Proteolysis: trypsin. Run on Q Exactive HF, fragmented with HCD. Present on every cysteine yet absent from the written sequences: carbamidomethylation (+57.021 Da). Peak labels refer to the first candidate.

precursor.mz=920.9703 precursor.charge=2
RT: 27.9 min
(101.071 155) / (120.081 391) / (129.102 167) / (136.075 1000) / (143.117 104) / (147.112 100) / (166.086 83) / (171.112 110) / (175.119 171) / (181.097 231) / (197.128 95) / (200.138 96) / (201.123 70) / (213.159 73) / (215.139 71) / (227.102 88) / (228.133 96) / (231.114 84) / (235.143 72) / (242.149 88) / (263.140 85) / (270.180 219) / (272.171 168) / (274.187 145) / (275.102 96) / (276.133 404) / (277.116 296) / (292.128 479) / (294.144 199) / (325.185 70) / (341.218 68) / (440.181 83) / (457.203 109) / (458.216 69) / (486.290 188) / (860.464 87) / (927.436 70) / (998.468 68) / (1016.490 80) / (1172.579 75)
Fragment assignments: 166.09: y1 +F, 294.14: y2 +Q, 457.20: y3 +Y, 1016.49: b11, 1172.58: b13 +VG, 276.13: y2-H2O, 277.12: y2-NH3, 440.18: y3-NH3, 927.44: b10-H2O, 998.47: b11-H2O, 228.13: int AVG, 270.18: int VAV, 341.22: int AVGL, 101.07: Imm-Q, 120.08: Imm-F, 136.08: Imm-Y
Rank 1: ATGTATDDIVAVGLVYQF, probability 90%
Elemental formula: C83H129N19O28 | Calculated monoisotopic mass: 1839.9254 Da | Precursor error: +0.3 ppm | Share of listed intensity explained: 53% | Backbone bonds with an ion: 5 of 17 | Neutral mass: 1839.926 Da | Stretches of unproven order: A1-A11, V12-G13, L14-V15